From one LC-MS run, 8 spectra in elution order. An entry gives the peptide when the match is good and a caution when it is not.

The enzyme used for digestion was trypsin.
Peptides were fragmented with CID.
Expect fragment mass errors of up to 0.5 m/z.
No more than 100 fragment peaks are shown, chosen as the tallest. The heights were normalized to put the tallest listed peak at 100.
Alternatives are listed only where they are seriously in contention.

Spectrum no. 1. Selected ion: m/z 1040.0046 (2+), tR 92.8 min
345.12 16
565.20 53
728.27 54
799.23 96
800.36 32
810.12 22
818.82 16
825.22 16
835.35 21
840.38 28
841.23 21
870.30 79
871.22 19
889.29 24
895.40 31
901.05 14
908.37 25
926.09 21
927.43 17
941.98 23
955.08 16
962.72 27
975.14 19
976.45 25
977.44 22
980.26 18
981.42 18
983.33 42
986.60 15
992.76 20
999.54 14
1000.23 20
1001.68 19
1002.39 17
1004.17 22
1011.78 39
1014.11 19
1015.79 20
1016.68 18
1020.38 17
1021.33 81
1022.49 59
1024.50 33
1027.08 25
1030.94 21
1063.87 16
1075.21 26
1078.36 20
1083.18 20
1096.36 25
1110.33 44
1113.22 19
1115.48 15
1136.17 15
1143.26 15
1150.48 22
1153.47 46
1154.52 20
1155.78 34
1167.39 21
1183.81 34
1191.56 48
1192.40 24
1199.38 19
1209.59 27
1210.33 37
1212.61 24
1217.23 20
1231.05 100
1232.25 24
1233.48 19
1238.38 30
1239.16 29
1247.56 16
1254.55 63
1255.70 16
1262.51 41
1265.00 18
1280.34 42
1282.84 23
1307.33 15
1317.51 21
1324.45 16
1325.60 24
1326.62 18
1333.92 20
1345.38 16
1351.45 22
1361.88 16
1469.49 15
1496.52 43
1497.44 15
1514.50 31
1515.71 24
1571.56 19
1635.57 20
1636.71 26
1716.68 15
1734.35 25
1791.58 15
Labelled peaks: 345.12 (y3 +GIR) | 565.20 (y5 +GY) | 728.27 (y6 +Y) | 799.23 (y7 +A) | 870.30 (y8 +A) | 983.33 (y9 +L) | 1153.47 (y11 +LG) | 1254.55 (y12 +T) | 1325.60 (y13 +A) | 825.22 (b7) | 926.09 (b8 +T) | 1096.36 (b10 +LG) | 1280.34 (b12 +LA) | 1351.45 (b13 +A) | 1514.50 (b14 +Y) | 1571.56 (b15 +G) | 1791.58 (b17 +YG) | 1021.33 (b9-H2O) | 1078.36 (b10-H2O) | 1262.51 (b12-H2O) | 1496.52 (b14-H2O) | 1716.68 (b16-H2O) | 1030.94 (p-H2O^2) | 800.36 (y7 13C) | 871.22 (y8 13C) | 1022.49 (b9-H2O 13C) | 1154.52 (y11 13C) | 1255.70 (y12 13C) | 1326.62 (y13 13C) | 1497.44 (b14-H2O 13C)
Potential peptides: {"C(cam)FLDSMATLGLAAYGYGIR": "99%"}
Chemical formula: C93H143N23O27S2

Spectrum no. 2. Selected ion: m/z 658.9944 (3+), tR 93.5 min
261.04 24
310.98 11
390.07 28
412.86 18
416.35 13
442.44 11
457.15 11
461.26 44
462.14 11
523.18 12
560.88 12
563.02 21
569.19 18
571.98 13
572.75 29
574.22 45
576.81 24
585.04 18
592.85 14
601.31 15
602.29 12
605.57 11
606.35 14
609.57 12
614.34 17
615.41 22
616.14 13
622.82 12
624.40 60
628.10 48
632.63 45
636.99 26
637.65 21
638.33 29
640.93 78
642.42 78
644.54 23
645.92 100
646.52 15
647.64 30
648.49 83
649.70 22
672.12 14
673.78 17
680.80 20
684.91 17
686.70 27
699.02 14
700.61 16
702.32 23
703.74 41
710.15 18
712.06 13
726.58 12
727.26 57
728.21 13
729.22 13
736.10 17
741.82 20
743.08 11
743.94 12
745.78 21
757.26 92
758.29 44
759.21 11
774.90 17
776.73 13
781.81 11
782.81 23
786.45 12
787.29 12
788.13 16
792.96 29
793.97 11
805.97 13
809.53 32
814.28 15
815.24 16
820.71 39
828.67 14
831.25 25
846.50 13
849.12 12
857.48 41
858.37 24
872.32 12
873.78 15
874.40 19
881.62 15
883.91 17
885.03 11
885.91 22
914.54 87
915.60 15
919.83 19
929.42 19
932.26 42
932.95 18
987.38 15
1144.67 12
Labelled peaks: 261.04 (y3 +GGK) | 390.07 (y4 +E) | 461.26 (y5 +A) | 574.22 (y6 +I) | 702.32 (y7 +Q) | 831.25 (y8 +E) | 932.26 (y9 +T) | 523.18 (y10^2 +L) | 624.40 (y12^2 +SD) | 680.80 (y13^2 +I) | 809.53 (y15^2 +QE) | 727.26 (b6) | 814.28 (b7 +S) | 929.42 (b8 +D) | 636.99 (b11^2 +LTE) | 757.26 (b13^2 +QI) | 792.96 (b14^2 +A) | 857.48 (b15^2 +E) | 885.91 (b16^2 +G) | 914.54 (b17^2 +G) | 462.14 (y5 13C) | 728.21 (b6 13C)
Potential peptides: {"N(deam)LQQEISDLTEQIAEGGK as its M+1 isotope": "70%", "NLQQ(deam)EISDLTEQIAEGGK as its M+1 isotope": "20%"}

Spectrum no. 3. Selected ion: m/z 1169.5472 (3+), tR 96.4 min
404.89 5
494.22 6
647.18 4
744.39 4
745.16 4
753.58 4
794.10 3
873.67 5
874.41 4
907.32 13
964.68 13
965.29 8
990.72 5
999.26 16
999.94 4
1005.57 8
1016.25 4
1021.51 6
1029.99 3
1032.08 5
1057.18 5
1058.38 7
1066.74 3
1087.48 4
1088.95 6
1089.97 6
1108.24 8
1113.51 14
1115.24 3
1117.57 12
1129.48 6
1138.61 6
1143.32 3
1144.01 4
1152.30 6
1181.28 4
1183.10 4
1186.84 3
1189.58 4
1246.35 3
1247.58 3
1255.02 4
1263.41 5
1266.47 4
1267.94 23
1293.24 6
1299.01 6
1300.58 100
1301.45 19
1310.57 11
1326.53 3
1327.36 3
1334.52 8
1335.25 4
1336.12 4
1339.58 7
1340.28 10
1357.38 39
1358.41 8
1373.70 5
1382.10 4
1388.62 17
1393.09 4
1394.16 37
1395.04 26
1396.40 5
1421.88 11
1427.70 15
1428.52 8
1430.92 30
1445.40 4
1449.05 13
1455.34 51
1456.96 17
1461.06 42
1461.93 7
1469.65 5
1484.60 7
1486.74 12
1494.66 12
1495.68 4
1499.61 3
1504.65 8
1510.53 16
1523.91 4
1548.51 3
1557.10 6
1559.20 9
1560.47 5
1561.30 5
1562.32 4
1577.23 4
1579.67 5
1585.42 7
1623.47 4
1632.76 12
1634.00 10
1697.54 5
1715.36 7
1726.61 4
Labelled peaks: 964.68 (y8) | 1484.60 (y13) | 965.29 (y17^2) | 1021.51 (y18^2 +I) | 1057.18 (y19^2 +A) | 1300.58 (y23^2) | 1357.38 (y24^2 +L) | 1430.92 (y25^2 +F) | 1494.66 (y26^2 +Q) | 1559.20 (y27^2 +E) | 1632.76 (y28^2 +F) | 1697.54 (y29^2 +E) | 907.32 (b7) | 1266.47 (b10 +PMM) | 1394.16 (b24^2) | 1421.88 (y25-H2O^2) | 1117.57 (b9-H2O)
Potential peptides: {"IEFEQFLPMMQAISN(deam)NKDQGGYEDFVEGLR": "40%", "IEFEQFLPMMQAISNN(deam)KDQGGYEDFVEGLR": "35%", "IEFEQFLPMMQAISNNKDQ(deam)GGYEDFVEGLR": "10%"}
The fragments leave the site open.

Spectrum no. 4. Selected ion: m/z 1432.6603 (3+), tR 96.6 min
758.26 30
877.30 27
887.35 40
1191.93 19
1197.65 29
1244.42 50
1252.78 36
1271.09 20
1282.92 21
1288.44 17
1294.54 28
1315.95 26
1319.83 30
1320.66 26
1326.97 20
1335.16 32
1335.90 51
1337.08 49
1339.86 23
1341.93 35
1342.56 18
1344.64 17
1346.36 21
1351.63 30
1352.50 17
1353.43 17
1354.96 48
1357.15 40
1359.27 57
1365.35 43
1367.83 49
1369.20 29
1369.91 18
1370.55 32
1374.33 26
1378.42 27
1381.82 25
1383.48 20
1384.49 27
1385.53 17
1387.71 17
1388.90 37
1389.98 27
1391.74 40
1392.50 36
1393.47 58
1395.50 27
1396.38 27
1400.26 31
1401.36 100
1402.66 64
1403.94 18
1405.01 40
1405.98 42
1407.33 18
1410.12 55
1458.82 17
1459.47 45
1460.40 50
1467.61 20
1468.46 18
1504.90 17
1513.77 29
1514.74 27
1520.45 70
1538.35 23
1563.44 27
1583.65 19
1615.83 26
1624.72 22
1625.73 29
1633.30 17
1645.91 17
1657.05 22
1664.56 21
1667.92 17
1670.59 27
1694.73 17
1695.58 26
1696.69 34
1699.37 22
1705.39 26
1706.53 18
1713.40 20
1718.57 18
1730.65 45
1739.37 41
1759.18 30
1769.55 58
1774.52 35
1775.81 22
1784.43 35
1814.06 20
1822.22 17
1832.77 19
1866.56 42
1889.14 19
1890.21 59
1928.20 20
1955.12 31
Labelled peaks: 758.26 (y7) | 887.35 (y8 +E) | 1370.55 (y13) | 1467.61 (y14 +P) | 1625.73 (y16 +GT) | 1197.65 (y23^2) | 1410.12 (y26^2 +FDY) | 1739.37 (y32^2) | 1832.77 (y34^2 +DA) | 1335.90 (b23^2) | 1769.55 (b32^2) | 1890.21 (b35^2 +GPS) | 1468.46 (y14 13C)
Potential peptides: {"EMQENDASMQNVVFDYLHATAFQGTPLAQ(deam)AVEGPSENVR as its M+1 isotope": "75%"}

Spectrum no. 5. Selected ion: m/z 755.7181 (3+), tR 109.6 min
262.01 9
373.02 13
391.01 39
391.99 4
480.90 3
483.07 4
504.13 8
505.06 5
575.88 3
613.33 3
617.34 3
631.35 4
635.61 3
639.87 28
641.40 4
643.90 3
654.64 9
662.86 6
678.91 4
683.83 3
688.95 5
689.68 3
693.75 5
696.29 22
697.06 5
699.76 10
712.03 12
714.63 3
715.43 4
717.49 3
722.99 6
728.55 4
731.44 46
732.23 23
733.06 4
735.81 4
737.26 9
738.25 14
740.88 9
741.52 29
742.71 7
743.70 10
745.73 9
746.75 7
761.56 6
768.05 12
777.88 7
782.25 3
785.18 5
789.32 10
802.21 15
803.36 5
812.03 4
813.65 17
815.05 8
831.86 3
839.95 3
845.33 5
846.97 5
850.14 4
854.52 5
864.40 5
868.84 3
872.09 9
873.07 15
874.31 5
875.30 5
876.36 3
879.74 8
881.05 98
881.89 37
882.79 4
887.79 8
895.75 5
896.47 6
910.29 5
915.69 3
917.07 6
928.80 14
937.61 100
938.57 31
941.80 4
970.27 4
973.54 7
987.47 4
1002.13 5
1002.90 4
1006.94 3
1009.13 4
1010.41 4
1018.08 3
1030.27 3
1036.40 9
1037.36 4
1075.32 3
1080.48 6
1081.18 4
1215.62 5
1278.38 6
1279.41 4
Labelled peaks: 262.01 (y2 +DK) | 391.01 (y3 +E) | 504.13 (y4 +L) | 731.44 (y6 +QV) | 802.21 (y7 +A) | 1036.40 (b8) | 1278.38 (b10 +LE) | 639.87 (b10^2) | 696.29 (b11^2 +L) | 881.05 (b15^2) | 937.61 (b16^2 +L) | 373.02 (y3-H2O) | 872.09 (b15-H2O^2) | 391.99 (y3 13C) | 803.36 (y7 13C) | 1037.36 (b8 13C) | 1279.41 (b10 13C)
Potential peptides: {"QFEM(ox)EELILELAAQVLEDK as its M+1 isotope": "40%"}

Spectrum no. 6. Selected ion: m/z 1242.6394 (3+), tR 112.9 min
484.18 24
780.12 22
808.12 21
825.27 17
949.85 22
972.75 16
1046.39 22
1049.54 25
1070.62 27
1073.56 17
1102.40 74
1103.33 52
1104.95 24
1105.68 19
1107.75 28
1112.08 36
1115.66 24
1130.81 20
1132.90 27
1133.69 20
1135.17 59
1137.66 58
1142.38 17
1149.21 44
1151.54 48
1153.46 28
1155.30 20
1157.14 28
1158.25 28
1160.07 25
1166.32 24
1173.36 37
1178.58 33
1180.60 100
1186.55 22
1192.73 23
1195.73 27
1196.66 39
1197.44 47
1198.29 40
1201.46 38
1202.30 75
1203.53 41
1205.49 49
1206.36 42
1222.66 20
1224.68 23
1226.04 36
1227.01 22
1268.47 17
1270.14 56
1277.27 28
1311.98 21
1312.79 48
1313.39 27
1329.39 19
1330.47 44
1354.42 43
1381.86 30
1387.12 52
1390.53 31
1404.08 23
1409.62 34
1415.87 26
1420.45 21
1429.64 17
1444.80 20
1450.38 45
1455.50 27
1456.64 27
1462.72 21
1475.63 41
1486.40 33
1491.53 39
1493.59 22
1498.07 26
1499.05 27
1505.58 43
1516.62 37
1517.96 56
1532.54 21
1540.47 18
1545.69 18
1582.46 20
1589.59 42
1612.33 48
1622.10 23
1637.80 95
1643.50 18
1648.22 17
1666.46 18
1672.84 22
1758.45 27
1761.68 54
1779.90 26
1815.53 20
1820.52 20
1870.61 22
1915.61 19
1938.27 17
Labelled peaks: 1102.40 (y8) | 1201.46 (y9 +V) | 1329.39 (y10 +Q) | 1404.08 (y24^2) | 1516.62 (y26^2 +PQ) | 484.18 (b5) | 1149.21 (b22^2) | 1589.59 (b29^2) | 1103.33 (y8 13C)
Potential peptides: {"TGVLIPIPQYPLYSAALAELDAVQVDYYLDEER as its M+1 isotope": "15%", "TGVLIPIPQYPLYSAALAELDAVQ(deam)VDYYLDEER": "15%", "TGVLIPIPQYPLYSAALAELDAVQVDYYLDEER(cit)": "10%"}

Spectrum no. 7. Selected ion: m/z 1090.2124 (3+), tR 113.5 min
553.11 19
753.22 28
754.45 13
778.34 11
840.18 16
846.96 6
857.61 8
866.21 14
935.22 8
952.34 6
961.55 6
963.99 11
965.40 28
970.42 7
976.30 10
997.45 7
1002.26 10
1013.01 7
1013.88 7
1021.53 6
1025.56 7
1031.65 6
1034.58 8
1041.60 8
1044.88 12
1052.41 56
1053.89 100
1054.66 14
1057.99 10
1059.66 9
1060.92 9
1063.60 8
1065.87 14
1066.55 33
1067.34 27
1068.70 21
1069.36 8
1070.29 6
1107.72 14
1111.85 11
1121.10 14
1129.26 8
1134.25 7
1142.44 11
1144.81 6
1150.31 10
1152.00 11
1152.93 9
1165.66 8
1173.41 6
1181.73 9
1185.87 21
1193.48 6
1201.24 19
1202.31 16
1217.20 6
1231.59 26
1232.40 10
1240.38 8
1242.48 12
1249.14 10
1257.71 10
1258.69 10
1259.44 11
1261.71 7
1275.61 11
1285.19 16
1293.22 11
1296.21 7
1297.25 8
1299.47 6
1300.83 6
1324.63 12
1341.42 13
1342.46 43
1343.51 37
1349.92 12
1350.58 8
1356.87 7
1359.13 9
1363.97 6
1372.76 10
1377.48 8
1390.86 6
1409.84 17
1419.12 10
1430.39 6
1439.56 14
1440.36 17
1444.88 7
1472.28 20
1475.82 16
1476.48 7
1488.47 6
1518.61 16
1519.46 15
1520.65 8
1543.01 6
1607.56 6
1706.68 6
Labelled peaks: 553.11 (y5) | 753.22 (y7 +SL) | 866.21 (y8 +L) | 965.40 (y9 +V) | 963.99 (y18^2) | 1013.88 (y19^2 +V) | 1518.61 (y27^2) | 1129.26 (b9) | 1342.46 (b11 +NV) | 1439.56 (b12 +P) | 1052.41 (b18^2) | 1258.69 (b22^2) | 1440.36 (b25^2 +SLY) | 1475.82 (b26^2 +A) | 1293.22 (b23-H2O^2) | 1343.51 (b11 13C)
Potential peptides: {"MTQIMFETFNVPAM(ox)YVAIQ(deam)AVLSLYASGR": "75%", "MTQIMFETFNVP(ox)AMYVAIQ(deam)AVLSLYASGR": "10%"}
The fragments leave the site open.

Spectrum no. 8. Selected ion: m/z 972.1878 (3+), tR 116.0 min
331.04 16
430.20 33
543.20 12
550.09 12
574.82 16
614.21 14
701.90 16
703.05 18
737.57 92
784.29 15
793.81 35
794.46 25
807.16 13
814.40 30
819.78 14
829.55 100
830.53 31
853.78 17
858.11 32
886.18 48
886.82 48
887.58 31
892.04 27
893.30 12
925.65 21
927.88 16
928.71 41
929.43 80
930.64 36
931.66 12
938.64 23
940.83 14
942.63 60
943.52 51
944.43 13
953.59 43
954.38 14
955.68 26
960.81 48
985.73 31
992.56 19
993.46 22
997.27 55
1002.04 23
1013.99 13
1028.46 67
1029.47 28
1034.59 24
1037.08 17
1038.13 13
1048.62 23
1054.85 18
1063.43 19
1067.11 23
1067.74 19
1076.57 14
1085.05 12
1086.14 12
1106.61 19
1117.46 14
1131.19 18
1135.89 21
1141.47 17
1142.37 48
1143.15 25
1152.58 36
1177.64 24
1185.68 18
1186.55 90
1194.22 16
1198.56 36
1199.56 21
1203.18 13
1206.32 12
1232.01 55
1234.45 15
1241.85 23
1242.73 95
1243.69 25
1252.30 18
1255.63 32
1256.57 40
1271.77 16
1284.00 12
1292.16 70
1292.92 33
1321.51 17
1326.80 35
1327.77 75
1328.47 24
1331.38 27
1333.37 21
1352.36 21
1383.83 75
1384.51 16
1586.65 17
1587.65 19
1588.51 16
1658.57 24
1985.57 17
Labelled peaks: 430.20 (y4) | 543.20 (y5 +L) | 614.21 (y6 +A) | 814.40 (y8 +AE) | 929.43 (y9 +D) | 1028.46 (y10 +V) | 1198.56 (y12 +GL) | 1255.63 (y13 +G) | 1326.80 (y14 +A) | 737.57 (b15^2) | 1587.65 (b16 +I) | 794.46 (b16^2) | 1658.57 (b17 +A) | 858.11 (b18^2 +G) | 886.82 (b19^2 +G) | 993.46 (b21^2 +LV) | 1186.55 (b25^2) | 1242.73 (b26^2 +L) | 1292.16 (b27^2 +V) | 1327.77 (b28^2 +A) | 1384.51 (b29^2 +L) | 331.04 (y3 or a4) | 1141.47 (y11 or b24-H2O^2) | 1029.47 (y10 13C) | 1199.56 (y12 13C) | 1588.51 (b16 13C)
Potential peptides: {"VAGMLQNFEGN(deam)AVAAIAGGLVDAEALVALK as its M+1 isotope": "70%", "VAGMLQ(deam)NFEGNAVAAIAGGLVDAEALVALK as its M+1 isotope": "20%"}